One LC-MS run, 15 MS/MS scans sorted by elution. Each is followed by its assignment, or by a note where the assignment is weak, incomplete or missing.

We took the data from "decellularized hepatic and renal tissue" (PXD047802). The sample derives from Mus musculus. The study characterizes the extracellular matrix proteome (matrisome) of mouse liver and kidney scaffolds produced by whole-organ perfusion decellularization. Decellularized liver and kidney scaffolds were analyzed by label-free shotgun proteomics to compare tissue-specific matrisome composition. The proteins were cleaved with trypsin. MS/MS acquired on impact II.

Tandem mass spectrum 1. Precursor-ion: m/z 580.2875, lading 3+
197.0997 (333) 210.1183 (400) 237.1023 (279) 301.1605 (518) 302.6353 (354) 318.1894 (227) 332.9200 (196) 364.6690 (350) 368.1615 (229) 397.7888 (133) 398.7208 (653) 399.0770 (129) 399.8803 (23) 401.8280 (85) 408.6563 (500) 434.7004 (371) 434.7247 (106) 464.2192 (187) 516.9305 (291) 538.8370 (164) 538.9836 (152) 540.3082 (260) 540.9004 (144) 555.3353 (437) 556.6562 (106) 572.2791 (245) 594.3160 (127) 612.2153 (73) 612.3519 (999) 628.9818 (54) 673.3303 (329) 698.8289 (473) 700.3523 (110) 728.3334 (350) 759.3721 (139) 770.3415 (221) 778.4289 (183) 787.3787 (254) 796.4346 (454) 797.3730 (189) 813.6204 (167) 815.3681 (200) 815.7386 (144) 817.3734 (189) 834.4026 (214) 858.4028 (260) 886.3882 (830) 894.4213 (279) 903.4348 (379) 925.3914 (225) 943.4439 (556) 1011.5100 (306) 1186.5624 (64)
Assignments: y5 555.3353, y6 +G 612.3519, y8 +P[Oxidation]A 796.4346, y8²⁺ 398.7208, y11 +SAG 1011.5100, b3 +RGS 301.1605, b8 728.3334, b8²⁺ 364.6690, b9 +S 815.3681, b10 +A 886.3882, b2-NH3 197.0997, b10-H2O²⁺ 434.7004, a10 858.4028
Candidates:
- RGSP[Oxidation]GEAGSAGP[Oxidation]AGPP[Oxidation]GLR	0.35
Precursor neutral mass: 1737.841 Da

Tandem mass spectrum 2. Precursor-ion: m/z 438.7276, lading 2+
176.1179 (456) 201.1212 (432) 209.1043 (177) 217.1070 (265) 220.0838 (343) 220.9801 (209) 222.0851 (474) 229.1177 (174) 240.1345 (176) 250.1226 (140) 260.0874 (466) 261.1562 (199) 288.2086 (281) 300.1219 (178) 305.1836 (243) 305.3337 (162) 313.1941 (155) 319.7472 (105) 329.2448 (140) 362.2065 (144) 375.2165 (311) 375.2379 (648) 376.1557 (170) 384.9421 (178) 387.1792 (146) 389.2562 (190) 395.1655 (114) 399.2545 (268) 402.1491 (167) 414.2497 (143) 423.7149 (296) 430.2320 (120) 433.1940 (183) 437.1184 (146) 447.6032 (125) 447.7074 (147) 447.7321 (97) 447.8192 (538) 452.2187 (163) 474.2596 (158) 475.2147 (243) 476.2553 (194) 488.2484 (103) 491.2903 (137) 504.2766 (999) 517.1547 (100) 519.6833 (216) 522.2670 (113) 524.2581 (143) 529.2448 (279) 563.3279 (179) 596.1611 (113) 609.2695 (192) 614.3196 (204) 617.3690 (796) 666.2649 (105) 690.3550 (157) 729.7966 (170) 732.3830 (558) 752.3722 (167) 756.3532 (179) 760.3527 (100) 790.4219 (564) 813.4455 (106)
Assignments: y2 +LR 288.2086, y3 +S 375.2379, y4 +E 504.2766, y5 +I 617.3690, y6 +D 732.3830, b3 +SGD 260.0874
Candidates:
- SGDIESLR	0.98
Elemental formula: C35H61N11O15
Calculated mass: 875.4349 Da
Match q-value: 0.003
Protein match: Collagen alpha-1(XVIII) chain (Col18a1, P39061)
Location: 913-920
Precursor neutral mass: 875.441 Da

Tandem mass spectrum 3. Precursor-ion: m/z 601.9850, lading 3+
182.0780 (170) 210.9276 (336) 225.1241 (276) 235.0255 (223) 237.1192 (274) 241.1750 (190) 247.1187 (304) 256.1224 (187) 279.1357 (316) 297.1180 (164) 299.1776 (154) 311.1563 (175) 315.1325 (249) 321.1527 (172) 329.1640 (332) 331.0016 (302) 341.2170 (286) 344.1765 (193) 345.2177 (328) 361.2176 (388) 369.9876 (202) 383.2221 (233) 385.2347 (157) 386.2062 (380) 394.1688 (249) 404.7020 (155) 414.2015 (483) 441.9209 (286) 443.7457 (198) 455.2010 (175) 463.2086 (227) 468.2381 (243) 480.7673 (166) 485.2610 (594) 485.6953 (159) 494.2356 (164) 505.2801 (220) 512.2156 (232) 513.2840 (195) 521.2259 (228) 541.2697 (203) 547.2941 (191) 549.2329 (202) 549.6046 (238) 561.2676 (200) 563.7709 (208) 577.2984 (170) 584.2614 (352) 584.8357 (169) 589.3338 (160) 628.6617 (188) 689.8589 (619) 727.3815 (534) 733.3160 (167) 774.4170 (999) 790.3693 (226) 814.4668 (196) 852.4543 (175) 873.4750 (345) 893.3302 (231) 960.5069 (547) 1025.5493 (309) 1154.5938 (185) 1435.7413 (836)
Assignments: y3 +GLR 345.2177, y7 727.3815, y10 +P[Oxidation]GK 1025.5493, y10²⁺ 513.2840, y12²⁺ +GA 577.2984, y14²⁺ +PQ 689.8589, y15 +G 1435.7413, b6-H2O 505.2801
Candidates:
- TGPIGPQGAP[Oxidation]GKP[Oxidation]GPDGLR	0.35
Precursor neutral mass: 1802.933 Da

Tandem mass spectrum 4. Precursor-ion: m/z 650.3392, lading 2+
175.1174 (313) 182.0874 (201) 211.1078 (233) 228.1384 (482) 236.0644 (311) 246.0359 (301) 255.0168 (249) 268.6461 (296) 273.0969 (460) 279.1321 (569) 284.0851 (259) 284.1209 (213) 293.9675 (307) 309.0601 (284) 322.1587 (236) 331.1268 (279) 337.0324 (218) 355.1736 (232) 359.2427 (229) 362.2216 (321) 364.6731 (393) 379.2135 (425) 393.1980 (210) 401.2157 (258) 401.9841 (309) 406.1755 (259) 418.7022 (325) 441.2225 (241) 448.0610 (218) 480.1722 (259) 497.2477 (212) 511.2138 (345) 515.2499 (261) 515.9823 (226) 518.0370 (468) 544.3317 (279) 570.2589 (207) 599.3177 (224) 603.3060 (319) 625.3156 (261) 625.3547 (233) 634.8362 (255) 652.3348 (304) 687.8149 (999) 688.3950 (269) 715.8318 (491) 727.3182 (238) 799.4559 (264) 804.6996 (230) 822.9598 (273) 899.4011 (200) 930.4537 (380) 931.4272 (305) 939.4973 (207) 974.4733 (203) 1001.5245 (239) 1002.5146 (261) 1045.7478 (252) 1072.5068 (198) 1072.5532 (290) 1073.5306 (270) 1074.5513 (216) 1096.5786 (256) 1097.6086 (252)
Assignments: y1 +R 175.1174, y3 +AL 359.2427, y5 +GQ 544.3317, y8²⁺ +DAA 401.2157, y9 +E 930.4537, y10 +A 1001.5245, y11 +A 1072.5532, b2 +VQ 228.1384, b2-NH3 211.1078
Candidates:
- VQAAEDAAGQALR	0.35
Precursor neutral mass: 1298.664 Da

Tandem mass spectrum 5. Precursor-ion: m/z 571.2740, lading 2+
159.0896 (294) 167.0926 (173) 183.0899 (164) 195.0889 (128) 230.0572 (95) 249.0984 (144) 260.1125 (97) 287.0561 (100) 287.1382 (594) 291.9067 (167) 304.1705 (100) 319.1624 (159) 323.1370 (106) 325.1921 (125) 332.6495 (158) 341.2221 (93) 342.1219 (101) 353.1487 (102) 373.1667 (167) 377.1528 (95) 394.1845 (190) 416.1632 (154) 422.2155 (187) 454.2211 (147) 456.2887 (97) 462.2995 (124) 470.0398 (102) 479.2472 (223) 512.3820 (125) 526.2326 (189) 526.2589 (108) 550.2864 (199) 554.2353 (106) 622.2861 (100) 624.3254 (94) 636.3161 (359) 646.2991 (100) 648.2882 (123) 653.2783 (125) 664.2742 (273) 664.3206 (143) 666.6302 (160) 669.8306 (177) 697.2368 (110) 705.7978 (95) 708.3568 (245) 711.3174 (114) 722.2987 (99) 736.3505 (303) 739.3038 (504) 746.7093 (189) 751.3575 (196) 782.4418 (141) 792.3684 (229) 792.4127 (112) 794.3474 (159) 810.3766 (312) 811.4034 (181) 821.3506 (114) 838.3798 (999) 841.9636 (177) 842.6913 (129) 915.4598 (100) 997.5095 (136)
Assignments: y2 +WV 304.1705, b6 554.2353, b8 +QG 739.3038, b9 +V 838.3798, y6-NH3 708.3568, b7-H2O 664.2742, b7-H2O²⁺ 332.6495, b8-NH3 722.2987, b9-NH3 821.3506, a8 711.3174, internal-AGHQ 394.1845, internal-HQGV 422.2155, imm. W 159.0896
Candidates:
- SSNAGHQGVWV	0.40
Precursor neutral mass: 1140.533 Da

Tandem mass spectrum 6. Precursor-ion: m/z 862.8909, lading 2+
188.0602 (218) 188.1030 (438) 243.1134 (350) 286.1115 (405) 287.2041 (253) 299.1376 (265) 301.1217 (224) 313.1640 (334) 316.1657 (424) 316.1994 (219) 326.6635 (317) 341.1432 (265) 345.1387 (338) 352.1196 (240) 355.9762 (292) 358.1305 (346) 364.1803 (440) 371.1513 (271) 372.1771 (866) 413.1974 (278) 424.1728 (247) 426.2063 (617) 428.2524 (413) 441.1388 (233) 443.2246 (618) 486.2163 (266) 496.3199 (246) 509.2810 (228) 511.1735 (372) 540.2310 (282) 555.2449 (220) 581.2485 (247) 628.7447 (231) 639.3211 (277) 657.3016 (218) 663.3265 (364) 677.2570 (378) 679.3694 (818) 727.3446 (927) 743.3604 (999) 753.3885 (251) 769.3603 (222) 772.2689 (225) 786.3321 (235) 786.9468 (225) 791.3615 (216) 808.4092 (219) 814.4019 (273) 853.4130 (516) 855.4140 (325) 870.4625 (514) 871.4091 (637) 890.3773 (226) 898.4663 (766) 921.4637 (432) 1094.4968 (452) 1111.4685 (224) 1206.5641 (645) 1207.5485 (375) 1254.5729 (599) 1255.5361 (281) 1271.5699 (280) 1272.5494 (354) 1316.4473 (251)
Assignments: y7 743.3604, y8 +A 814.4019, y9 +G 871.4091, y13 1254.5729, b3 +GEN 301.1217, b4 +G 358.1305, y10-CH4SO 921.4637
Candidates:
- GENGLPGDNGAP[Oxidation]GPM[Oxidation]GPR	0.20
- GENGLPGDNGAP[Oxidation]GP[Oxidation]MGPR	0.10
- GENGLPGDNGAP[Oxidation]GPMGP[Oxidation]R	0.10
Precursor neutral mass: 1723.767 Da

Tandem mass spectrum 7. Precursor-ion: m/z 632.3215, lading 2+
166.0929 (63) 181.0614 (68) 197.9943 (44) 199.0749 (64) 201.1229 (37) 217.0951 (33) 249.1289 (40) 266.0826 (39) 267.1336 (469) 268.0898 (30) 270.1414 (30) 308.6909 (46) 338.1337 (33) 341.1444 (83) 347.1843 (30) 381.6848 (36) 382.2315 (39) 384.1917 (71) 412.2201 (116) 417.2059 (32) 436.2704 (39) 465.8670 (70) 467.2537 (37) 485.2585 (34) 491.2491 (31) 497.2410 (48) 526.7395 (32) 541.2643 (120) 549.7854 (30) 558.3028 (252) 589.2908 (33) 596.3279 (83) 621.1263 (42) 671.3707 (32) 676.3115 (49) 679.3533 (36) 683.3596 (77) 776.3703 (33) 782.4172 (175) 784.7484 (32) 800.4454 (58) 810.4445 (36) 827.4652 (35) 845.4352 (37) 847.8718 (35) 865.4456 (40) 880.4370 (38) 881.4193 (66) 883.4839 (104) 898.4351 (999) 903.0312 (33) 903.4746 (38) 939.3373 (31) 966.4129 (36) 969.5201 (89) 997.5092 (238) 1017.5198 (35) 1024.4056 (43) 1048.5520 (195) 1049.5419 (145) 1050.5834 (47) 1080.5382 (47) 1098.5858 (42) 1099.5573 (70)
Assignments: y2 +TF 267.1336, y10 1048.5520, b5 558.3028, b9 898.4351, b10 +V 997.5092, b11²⁺ +T 549.7854, b2-NH3 199.0749, b4-H2O 384.1917, b5-NH3 541.2643, b9-H2O 880.4370, b9-NH3 881.4193, b11-H2O 1080.5382, a10 969.5201, internal-VT 201.1229, internal-PGAD 341.1444
Candidates:
- SQSVRPGADVTF	0.70
Precursor neutral mass: 1262.628 Da

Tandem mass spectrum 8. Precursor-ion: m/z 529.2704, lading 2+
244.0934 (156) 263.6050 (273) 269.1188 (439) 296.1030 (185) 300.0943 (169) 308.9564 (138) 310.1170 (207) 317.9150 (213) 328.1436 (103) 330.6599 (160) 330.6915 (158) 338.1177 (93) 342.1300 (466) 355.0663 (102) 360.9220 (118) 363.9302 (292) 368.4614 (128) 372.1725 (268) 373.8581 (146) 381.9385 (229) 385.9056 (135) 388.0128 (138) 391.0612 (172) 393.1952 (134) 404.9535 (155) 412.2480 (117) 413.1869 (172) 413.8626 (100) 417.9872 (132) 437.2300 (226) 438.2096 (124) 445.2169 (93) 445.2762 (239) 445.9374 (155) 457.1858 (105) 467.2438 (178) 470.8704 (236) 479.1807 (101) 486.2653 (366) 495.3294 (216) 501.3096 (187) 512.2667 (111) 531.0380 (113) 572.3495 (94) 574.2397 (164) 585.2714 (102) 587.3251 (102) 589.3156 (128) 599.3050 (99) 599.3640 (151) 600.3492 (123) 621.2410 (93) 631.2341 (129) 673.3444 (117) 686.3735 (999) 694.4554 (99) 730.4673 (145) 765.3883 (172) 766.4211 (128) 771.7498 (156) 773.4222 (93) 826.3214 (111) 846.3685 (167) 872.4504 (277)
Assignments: y5 589.3156, y6 +P 686.3735, y7 +W 872.4504, b3 +NAW 372.1725
Candidates:
- NAWPEDVVK	0.50
Precursor neutral mass: 1056.526 Da

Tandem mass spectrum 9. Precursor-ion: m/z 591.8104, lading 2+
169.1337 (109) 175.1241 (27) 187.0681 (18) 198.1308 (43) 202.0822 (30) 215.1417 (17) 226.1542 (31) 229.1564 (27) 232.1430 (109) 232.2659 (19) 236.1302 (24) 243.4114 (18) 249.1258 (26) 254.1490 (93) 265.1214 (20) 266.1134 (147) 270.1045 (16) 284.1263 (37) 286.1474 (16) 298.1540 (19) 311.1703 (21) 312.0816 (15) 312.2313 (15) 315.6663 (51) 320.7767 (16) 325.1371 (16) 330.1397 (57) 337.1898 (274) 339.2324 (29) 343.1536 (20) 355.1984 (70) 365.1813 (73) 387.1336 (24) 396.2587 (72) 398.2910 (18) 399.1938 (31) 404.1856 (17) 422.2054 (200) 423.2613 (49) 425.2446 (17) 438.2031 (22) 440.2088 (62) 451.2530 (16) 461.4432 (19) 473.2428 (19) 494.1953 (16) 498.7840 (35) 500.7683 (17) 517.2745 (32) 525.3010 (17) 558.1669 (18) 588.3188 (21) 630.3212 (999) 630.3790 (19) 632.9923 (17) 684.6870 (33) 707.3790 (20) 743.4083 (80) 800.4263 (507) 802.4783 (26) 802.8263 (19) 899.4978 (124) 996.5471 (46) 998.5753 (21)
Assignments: no assignments
Candidates: no peptide assigned
Precursor neutral mass: 1181.606 Da

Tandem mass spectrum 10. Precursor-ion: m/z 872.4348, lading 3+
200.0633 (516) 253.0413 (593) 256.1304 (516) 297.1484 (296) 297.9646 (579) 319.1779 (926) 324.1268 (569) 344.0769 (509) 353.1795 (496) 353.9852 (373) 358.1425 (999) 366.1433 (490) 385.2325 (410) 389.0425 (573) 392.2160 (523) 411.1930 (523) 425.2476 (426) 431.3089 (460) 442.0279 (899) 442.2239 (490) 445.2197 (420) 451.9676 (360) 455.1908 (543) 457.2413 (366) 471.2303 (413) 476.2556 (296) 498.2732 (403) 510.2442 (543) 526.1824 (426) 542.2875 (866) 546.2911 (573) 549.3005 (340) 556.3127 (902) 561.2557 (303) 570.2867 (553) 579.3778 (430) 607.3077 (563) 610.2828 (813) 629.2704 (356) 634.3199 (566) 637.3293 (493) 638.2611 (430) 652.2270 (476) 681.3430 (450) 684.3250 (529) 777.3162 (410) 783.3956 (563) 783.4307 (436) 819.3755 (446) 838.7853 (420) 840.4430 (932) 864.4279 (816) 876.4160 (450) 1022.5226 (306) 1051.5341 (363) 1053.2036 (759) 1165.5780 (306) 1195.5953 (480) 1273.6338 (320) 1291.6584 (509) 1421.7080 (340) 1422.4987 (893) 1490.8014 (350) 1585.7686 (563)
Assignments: y3 +GSR 319.1779, y14 1291.6584, b4 358.1425, b5 +I 471.2303, b6 +V 570.2867, b17 1421.7080, y5-NH3 498.2732, y14-H2O 1273.6338, y14-H2O²⁺ 637.3293, b7-NH3 610.2828, b10-H2O 864.4279, b12-NH3 1051.5341
Candidates:
- GENGIVGPTGSVGAAGPSGPNGPP[Oxidation]GPVGSR	0.30
Precursor neutral mass: 2614.283 Da

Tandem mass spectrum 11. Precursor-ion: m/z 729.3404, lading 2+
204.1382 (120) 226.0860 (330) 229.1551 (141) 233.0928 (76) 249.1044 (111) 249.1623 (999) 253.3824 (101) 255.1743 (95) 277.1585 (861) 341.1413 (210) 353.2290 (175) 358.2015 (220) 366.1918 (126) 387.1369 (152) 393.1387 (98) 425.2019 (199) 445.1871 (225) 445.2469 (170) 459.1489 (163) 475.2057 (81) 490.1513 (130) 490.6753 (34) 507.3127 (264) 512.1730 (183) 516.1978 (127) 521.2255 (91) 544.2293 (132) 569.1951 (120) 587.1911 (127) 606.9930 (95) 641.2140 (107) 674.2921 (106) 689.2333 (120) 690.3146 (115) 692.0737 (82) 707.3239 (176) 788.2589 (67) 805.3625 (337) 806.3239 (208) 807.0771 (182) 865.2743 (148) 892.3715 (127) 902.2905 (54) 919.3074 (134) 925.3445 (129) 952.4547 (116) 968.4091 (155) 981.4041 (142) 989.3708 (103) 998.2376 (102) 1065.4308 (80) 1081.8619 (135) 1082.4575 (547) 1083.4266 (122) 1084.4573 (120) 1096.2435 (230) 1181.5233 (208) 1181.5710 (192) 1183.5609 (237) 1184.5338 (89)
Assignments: y5 690.3146, y6 +D 805.3625, y7 +Y 968.4091, y8 +N 1082.4575, y9 +V 1181.5233, b2 +YL 277.1585, y8-NH3 1065.4308, a2 249.1623, internal-NYD 393.1387
Candidates:
- YLVNYDENNWK	0.99
Elemental formula: C67H92N16O21
Calculated mass: 1456.6623 Da
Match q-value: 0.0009
Protein match: Aminopeptidase N (Anpep, P97449)
Location: 629-639
Precursor neutral mass: 1456.666 Da

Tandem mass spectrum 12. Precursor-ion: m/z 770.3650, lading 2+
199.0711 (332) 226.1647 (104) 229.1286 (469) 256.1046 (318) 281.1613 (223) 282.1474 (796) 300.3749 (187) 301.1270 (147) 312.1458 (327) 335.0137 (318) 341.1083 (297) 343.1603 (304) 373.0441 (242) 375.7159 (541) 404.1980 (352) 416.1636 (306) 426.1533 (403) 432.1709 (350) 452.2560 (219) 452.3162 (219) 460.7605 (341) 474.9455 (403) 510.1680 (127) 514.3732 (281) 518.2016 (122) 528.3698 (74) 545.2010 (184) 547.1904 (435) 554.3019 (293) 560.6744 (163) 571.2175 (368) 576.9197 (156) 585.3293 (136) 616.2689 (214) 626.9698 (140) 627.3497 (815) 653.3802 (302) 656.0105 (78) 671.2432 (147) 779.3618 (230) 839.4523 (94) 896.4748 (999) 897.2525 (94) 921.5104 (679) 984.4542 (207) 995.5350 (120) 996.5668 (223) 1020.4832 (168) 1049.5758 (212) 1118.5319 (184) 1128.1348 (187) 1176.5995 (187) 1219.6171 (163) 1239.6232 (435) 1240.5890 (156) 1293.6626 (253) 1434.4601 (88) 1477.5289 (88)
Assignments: y5 627.3497, y7 +PD 839.4523, y8 +G 896.4748, y9 +V 995.5350, y11 +DE 1239.6232, b2 +NW 301.1270, b3 +D 416.1636, b4 +E 545.2010
Candidates:
- NWDEVGPDPNQLR	0.99
Elemental formula: C66H98N20O23
Calculated mass: 1538.7114 Da
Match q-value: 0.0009
Protein match: Homogentisate 1,2-dioxygenase (Hgd, O09173)
Location: 84-96
Precursor neutral mass: 1538.715 Da

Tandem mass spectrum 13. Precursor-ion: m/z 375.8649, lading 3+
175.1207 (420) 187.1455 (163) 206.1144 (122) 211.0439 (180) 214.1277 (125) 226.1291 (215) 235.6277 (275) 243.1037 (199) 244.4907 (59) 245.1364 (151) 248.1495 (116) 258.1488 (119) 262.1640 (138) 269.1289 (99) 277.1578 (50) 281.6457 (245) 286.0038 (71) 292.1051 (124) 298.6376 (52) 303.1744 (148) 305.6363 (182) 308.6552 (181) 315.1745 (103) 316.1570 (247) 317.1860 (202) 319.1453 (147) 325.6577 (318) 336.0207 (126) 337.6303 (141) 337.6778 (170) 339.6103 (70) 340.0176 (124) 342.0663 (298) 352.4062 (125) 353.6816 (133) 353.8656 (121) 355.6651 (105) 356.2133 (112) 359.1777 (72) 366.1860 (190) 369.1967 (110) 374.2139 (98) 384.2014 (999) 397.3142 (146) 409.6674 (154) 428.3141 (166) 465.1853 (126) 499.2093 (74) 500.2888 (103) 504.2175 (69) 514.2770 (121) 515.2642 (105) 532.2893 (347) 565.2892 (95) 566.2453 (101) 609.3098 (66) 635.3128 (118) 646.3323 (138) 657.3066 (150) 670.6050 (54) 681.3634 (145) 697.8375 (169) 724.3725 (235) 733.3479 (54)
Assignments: y1 +R 175.1207, y3 +GA 303.1744, y4 +A 374.2139, y6 +GT 532.2893, b2 +GR 214.1277, b4 +P[Oxidation]G 384.2014, y6-H2O 514.2770, y6-NH3 515.2642, y8-H2O 724.3725, b4-H2O 366.1860
Candidates:
- GRP[Oxidation]GPP[Oxidation]GTAGAR	0.45
- GRP[Oxidation]GP[Oxidation]PGTAGAR	0.20
Precursor neutral mass: 1124.573 Da

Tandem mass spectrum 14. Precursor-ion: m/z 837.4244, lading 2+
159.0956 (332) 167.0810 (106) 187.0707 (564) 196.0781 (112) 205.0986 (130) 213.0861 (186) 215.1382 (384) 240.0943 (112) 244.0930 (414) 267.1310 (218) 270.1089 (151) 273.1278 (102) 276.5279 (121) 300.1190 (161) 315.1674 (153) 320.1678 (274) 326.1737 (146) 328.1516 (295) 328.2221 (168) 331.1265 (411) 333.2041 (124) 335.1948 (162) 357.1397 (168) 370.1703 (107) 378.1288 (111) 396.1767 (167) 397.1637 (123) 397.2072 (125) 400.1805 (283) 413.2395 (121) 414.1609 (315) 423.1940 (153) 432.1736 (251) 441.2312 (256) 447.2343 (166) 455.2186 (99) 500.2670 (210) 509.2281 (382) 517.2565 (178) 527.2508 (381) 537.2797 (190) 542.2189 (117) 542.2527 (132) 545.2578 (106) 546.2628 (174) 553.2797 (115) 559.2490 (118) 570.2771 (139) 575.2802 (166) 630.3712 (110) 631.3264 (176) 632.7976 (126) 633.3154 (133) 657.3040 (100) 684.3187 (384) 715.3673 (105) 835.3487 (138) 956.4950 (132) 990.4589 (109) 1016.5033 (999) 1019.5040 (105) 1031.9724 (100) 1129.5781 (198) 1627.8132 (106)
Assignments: y3 +NWK 447.2343, y8 1016.5033, y9 +L 1129.5781, b4 331.1265, b5 +T 432.1736, b6 +L 545.2578, y4-NH3 559.2490, b5-H2O 414.1609, b6-H2O 527.2508, internal-GGE 244.0930, internal-PET 328.1516, internal-TLL 328.2221, internal-LPET 441.2312, internal-PETLE 570.2771, internal-PETLEN 684.3187
Candidates:
- SGGETLLPETLENWK	0.85
Elemental formula: C74H116N18O26
Calculated mass: 1672.8308 Da
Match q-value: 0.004
Protein match: Acyl-coenzyme A synthetase ACSM2, mitochondrial (Acsm2, Q8K0L3)
Location: 337-351
Precursor neutral mass: 1672.834 Da

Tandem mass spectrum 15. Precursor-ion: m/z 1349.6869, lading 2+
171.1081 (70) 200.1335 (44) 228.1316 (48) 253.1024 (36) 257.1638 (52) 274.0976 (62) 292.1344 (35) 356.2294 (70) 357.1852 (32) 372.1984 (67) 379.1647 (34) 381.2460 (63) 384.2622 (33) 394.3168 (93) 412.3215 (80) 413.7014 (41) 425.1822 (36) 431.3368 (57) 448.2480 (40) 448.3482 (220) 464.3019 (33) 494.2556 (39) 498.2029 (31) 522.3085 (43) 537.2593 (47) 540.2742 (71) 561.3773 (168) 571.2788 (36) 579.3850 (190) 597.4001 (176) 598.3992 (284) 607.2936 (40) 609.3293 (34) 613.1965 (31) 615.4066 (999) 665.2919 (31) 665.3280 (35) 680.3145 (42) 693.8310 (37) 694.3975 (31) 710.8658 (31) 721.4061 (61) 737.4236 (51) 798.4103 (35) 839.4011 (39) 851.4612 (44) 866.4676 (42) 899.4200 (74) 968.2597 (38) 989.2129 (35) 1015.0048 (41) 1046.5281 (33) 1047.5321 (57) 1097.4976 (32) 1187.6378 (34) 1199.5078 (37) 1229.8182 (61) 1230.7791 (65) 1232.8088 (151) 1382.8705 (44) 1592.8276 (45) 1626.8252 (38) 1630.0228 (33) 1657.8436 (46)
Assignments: y5 537.2593, y10 1046.5281, b7 737.4236
Candidates:
- QLDPLGILDADLDSSVPADIISSTDK	0.55
- DGRIEFSEFIQALSVTSRGTLDEK	0.05
Precursor neutral mass: 2697.359 Da